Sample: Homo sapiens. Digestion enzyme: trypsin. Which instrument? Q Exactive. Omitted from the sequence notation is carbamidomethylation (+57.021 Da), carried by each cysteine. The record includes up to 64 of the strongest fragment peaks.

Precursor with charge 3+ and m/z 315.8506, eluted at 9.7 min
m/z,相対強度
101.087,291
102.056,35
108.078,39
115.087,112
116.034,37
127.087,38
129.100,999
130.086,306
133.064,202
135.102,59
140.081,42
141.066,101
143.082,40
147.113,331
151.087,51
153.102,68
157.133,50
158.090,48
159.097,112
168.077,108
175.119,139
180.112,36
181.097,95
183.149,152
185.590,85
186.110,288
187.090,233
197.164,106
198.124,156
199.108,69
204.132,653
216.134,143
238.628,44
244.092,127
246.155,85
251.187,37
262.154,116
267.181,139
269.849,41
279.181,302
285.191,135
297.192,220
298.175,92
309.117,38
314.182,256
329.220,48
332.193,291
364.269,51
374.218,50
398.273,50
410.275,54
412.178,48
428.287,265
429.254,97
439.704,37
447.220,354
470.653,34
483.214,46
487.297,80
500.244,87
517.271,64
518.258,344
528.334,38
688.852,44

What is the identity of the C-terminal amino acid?
The residue is lysine (K).

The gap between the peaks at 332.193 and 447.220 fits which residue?
Difference 115.027, in line with aspartate (D) (residue mass 115.027).

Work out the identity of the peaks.
147.113 [y1 +K] | 204.132 [y2 +G] | 332.193 [y3 +Q] | 447.220 [y4 +D] | 518.258 [y5 +A] | 216.134 [b2 +KS] | 428.287 [b4 +VL] | 130.086 [y1-NH3] | 314.182 [y3-H2O] | 500.244 [y5-H2O] | 198.124 [b2-H2O] | 199.108 [b2-NH3] | 297.192 [b3-H2O] | 298.175 [b3-NH3] | 410.275 [b4-H2O]

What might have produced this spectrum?
KSVLADQGK (almost certain)

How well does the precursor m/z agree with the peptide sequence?
By calculation the m/z is 315.8503, which means an error of +0.9 ppm.

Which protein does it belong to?
Bcl-2-associated transcription factor 1 (BCLAF1, Q9NYF8), residues 413 to 421.